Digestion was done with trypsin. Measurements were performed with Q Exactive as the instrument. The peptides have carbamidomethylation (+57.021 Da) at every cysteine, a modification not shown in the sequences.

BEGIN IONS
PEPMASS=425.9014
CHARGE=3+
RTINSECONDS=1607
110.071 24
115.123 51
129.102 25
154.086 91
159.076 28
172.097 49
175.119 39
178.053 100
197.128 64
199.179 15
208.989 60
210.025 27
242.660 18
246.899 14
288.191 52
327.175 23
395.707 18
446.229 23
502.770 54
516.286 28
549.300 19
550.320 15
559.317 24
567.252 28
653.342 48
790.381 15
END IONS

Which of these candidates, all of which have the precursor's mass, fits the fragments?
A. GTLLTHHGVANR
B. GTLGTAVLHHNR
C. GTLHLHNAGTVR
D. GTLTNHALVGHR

The peptide is GTLLTHHGVANR (A).

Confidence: almost certain
What each peak is: y1 at 175.12 | y5 at 516.29 | y6 at 653.34 | y6²⁺ at 327.18 | y7²⁺ at 395.71 | y8²⁺ at 446.23 | y9²⁺ at 502.77 | y10²⁺ at 559.32 | b2 at 159.08 | H immonium at 110.07